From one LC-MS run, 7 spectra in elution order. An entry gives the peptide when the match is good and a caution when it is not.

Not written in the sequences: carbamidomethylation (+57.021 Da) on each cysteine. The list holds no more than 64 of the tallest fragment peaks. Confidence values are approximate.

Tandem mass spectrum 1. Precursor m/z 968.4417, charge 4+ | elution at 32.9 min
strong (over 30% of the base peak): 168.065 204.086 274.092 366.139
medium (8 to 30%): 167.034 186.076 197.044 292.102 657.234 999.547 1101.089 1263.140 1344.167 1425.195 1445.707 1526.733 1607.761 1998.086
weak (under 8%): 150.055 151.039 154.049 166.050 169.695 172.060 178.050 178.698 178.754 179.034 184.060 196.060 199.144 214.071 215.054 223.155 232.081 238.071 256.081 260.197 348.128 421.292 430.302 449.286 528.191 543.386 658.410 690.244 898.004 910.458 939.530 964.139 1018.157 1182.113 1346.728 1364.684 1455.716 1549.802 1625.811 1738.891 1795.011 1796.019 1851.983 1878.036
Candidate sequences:
1) VVLHPN[Glycan:HexNAc4Hex6NeuAc1]YSQVDIGLIK (confidence 0.90)
Observed mass: 3869.738 Da | Order not fixed by the main ion series: L3-H4, P5-V10, G13-L14, I15-K16
Assignments:
HexNAc-2H2O 168.07
HexNAc-H2O 186.08
b_2 199.14
HexNAc 204.09
y_2 260.20
NeuAc-H2O 274.09
NeuAc 292.10
HexHexNAc 366.14
a_4 421.29
y_4 430.30
b_4 449.29
Hex2HexNAc 528.19
y_5 543.39
HexHexNAcNeuAc 657.23
y_6 658.41
Y0++ 898.00
Y1++ 999.55
Y2++ 1101.09
Y3++ 1182.11
Y4++ 1263.14
Y5++ 1344.17
y_12 1346.73
Y0 1795.01
Y0 isotope 1796.02
Y1 1998.09

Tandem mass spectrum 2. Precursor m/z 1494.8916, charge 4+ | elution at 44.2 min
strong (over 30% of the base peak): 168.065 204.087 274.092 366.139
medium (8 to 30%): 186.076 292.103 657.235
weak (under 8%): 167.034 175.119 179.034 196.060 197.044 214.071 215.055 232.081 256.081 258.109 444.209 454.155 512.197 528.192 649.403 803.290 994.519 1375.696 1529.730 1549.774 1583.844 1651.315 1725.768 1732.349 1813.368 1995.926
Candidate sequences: none found
Observed mass: 5975.537 Da

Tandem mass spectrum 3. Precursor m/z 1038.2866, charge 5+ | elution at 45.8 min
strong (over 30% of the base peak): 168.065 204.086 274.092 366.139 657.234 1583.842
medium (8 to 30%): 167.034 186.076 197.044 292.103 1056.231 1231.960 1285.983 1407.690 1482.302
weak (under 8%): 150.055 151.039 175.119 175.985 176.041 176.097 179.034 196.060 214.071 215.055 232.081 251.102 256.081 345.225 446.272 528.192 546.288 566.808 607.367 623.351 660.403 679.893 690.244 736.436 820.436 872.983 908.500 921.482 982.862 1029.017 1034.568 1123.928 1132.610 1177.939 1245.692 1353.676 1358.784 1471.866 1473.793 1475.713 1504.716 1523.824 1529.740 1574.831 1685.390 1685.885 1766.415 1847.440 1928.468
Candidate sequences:
1) LSLHRPALEDLLLGSEANLTCTLTGLR, glycosylated (about 2223 Da of glycan, composition uncertain), taking the precursor as the M+1 isotope peak (confidence 0.90)
Observed mass: 5186.397 Da
Assignments:
HexNAc-2H2O 168.07
y_1 175.12
HexNAc-H2O 186.08
HexNAc 204.09
y_3 345.23
HexHexNAc 366.14
y_4 446.27
Hex2HexNAc 528.19
b_10++ 566.81
b_5 607.37
b_11++ 623.35
y_6 660.40
b_12++ 679.89
b_13++ 736.44
y_7 820.44
b_16++ 872.98
b_17++ 908.50
y_8 921.48
y_9 1034.57
Y1+++ 1056.23
Y2+++ 1123.93
b_10 1132.61
Y3+++ 1177.94
Y4+++ 1231.96
b_11 1245.69
Y5+++ 1285.98
b_12 1358.78
b_13 1471.87
y_14-NH3 1475.71
Y0++ 1482.30
Y1++ 1583.84
Y2++ 1685.39
Y2++ isotope 1685.89
Y3++ 1766.42
Y4++ 1847.44
Y5++ 1928.47

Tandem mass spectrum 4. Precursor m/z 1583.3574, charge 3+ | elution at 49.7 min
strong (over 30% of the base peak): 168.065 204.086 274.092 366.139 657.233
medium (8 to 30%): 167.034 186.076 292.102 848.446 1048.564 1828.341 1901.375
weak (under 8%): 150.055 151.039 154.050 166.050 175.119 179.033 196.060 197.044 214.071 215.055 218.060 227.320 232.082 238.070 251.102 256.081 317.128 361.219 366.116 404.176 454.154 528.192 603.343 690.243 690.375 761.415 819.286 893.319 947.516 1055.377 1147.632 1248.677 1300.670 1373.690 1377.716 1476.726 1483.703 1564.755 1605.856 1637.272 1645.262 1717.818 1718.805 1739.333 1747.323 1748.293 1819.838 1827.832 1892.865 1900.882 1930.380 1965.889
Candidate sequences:
1) GCVLLSYLN[Glycan:HexNAc4Hex5Fuc1NeuAc2]ETVTVSASLESVR (confidence 0.90)
Observed mass: 4747.050 Da | Order not fixed by the main ion series: G1-C2, L4-N9, L18-E19, S20-V21
Assignments:
HexNAc-2H2O 168.07
y_1 175.12
HexNAc-H2O 186.08
HexNAc 204.09
b_2 218.06
int(SY) 251.10
NeuAc-H2O 274.09
NeuAc 292.10
b_3 317.13
y_3 361.22
HexHexNAc 366.14
Hex2HexNAc 528.19
y_5 603.34
HexHexNAcNeuAc 657.23
y_6 690.38
y_7 761.42
y_8 848.45
y_9 947.52
y_10 1048.56
y_11 1147.63
y_12 1248.68
Y1++ 1300.67
Y1+Fuc++ 1373.69
y_13 1377.72

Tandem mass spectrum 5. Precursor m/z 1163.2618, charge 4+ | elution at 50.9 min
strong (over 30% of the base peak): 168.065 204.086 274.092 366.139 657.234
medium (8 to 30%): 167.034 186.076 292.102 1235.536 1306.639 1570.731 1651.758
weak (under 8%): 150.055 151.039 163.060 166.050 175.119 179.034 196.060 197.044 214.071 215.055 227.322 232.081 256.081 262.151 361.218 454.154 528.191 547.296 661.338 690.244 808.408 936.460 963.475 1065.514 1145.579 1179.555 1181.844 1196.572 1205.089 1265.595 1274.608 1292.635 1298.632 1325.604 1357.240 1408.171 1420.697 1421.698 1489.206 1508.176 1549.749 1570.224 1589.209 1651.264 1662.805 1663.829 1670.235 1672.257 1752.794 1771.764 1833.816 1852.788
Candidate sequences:
1) MLNTSSLLEQLNEQFNWVSR plus an N-glycan near 2239 Da; its composition is open, taking the precursor as the M+2 isotope peak (confidence 0.90)
Observed mass: 4649.018 Da
Assignments:
HexNAc-2H2O 168.07
y_1 175.12
HexNAc-H2O 186.08
HexNAc 204.09
y_2 262.15
y_3 361.22
HexHexNAc 366.14
Hex2HexNAc 528.19
y_4 547.30
y_5 661.34
y_6 808.41
y_7 936.46
y_8 1065.51
y_9 1179.56
Y0++ 1205.09
y_10-H2O 1274.61
y_10 1292.64
Y1++ 1306.64
Y2++ 1408.17
y_11 1420.70
y_11 isotope 1421.70
Y3++ 1489.21
y_12 1549.75
Y4++ 1570.22
Y4++ isotope 1570.73
Y5++ 1651.26
Y5++ isotope 1651.76
y_13 1662.81

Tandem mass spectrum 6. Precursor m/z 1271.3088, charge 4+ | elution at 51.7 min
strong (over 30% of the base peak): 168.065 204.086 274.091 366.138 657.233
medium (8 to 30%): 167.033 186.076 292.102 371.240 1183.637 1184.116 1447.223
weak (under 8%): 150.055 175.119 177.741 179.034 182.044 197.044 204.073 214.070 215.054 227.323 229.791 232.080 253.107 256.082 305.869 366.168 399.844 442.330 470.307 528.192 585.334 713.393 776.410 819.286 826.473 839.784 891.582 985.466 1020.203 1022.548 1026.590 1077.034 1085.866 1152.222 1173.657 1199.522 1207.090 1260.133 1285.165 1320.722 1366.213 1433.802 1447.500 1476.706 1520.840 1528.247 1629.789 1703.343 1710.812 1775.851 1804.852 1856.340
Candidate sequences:
1) VSNQTLSLFFTVLQDVPVR plus an N-glycan near 2919 Da; its composition is open (confidence 0.90)
Observed mass: 5081.206 Da
Assignments:
HexNAc-2H2O 168.07
y_1 175.12
HexNAc-H2O 186.08
HexNAc 204.09
NeuAc-H2O 274.09
NeuAc 292.10
HexHexNAc 366.14
y_3 371.24
y_4 470.31
Hex2HexNAc 528.19
y_5 585.33
HexHexNAcNeuAc 657.23
y_6 713.39
y_7 826.47
y_9 1026.59
y_10 1173.66
Y1++ 1183.64
Y2++ 1285.17
y_11 1320.72
y_12 1433.80
Y4++ 1447.22
y_13 1520.84
Y5++ 1528.25

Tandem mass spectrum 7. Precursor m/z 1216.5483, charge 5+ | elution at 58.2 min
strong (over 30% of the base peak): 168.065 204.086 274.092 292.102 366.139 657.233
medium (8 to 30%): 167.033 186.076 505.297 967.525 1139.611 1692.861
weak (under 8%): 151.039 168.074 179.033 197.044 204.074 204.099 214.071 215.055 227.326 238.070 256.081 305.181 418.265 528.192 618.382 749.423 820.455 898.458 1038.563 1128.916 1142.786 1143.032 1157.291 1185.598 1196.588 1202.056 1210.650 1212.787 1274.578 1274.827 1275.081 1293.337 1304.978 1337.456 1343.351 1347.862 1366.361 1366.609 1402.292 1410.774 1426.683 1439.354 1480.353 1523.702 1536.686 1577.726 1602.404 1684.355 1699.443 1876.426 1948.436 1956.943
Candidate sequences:
1) QLAHQSNSTNIFFSPVSIATAFAMLSLGTK plus an N-glycan near 2895 Da; its composition is open, taking the precursor as the M+2 isotope peak (confidence 0.90)
Observed mass: 6077.705 Da
Assignments:
HexNAc-2H2O 168.07
HexNAc-H2O 186.08
HexNAc 204.09
NeuAc-H2O 274.09
NeuAc 292.10
y_3 305.18
HexHexNAc 366.14
y_4 418.27
y_5 505.30
Hex2HexNAc 528.19
y_6 618.38
HexHexNAcNeuAc 657.23
y_7 749.42
y_8 820.46
y_9 967.53
y_10 1038.56
Y1+++ 1128.92
y_11 1139.61
Y2+++ 1196.59
y_12 1210.65
y_14 1410.77
Y1++ 1692.86

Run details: For digestion, trypsin was used. Fragmentation | HCD.